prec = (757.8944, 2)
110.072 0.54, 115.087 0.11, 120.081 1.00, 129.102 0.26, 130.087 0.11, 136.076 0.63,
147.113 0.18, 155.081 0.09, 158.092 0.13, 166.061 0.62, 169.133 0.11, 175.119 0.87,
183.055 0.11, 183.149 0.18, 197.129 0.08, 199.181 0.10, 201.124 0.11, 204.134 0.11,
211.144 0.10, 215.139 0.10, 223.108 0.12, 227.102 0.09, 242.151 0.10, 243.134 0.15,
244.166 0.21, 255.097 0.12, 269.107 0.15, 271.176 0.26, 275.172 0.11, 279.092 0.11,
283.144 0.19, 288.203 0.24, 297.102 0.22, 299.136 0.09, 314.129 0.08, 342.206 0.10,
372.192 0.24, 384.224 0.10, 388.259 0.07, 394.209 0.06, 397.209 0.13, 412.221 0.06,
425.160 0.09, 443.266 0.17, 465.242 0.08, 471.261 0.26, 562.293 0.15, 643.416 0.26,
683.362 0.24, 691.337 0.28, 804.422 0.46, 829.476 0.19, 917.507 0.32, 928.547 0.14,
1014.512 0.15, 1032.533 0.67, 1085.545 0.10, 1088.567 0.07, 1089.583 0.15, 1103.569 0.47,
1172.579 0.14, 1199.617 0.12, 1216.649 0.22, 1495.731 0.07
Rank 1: SGGPLADIIETAAGSR (prob. 0.99)
Modifications: none
Elemental formula: C63H107N19O24
Mass error: +0.4 ppm
Intensity explained: 31%
Cleavages seen: 8 of 15
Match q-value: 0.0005
Precursor neutral mass: 1513.774 Da
Fragment assignments: 158.092 y1-NH3, 175.119 y1, 299.136 b4, 384.224 a5, 394.209 b5-H2O, 397.209 internal PLAD, 412.221 b5, 465.242 b6-H2O, 562.293 y6, 691.337 y7, 804.422 y8, 917.507 y9, 1032.533 y10, 1103.569 y11, 1216.649 y12

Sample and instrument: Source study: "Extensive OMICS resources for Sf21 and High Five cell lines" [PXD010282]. The study covers Spodoptera frugiperda and Trichoplusia ni. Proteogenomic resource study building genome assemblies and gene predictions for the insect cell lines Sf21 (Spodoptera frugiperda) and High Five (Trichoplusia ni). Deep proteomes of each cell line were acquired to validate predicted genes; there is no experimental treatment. The sample: strain: Sf21; material: cells; extract: tryptic peptides, high pH reversed-phase prefractionated; method: MaxQuant Andromeda peak list, HCD FTMS. The peptides result from digestion with trypsin. These are deconvoluted peaks, so an ion of higher charge, the precursor included, can appear at its 1+ m/z.